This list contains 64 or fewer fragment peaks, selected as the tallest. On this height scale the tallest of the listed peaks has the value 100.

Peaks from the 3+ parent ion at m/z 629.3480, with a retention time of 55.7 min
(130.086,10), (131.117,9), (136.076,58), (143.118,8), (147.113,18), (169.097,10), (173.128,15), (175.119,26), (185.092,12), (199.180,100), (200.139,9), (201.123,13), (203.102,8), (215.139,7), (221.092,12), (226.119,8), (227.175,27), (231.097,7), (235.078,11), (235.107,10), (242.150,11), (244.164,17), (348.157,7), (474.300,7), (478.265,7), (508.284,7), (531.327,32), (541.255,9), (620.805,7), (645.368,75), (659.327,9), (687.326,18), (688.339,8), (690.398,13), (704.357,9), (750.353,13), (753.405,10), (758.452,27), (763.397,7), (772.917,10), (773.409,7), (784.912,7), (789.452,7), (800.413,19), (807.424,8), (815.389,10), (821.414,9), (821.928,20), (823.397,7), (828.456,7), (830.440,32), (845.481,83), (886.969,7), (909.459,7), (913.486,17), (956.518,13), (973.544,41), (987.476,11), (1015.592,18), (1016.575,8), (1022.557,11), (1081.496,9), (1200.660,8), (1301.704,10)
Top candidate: LIDDKTNIQSLNGSLVR (0.99)
Monoisotopic mass: 1885.0269 Da
Intensity explained: 58%
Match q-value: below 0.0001
Protein: Isoleucine--tRNA ligase, cytoplasmic (100119155, A0A7M7GD49)
Protein positions: 1168-1184
Protein's organism: Nasonia vitripennis
Order taken from the database: D4-K5, S14-V16
Annotation: 199.180 is a2, 845.481 is y8, 645.368 is y6, 973.544 is y9, 531.327 is y5, 830.440 is y15++, 227.175 is b2, 758.452 is y7, 175.119 is y1, 821.928 is y15-NH3++, 800.413 is b7, 913.486 is b8, 173.128 is int(SL-CO), 956.518 is y9-NH3, 201.123 is int(SL), 242.150 is int(IQ), 1301.704 is y12, 772.917 is y14++, 1200.660 is y11, 828.456 is y8-NH3, 886.969 is y16++, 478.265 is y9-H2O++, 474.300 is y4

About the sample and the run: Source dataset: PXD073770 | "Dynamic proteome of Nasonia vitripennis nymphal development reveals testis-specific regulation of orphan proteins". Sample origin: Nasonia vitripennis. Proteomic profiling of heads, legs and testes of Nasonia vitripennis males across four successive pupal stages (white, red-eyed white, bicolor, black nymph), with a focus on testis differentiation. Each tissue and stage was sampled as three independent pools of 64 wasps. Digest: trypsin. Recorded on Q Exactive HF.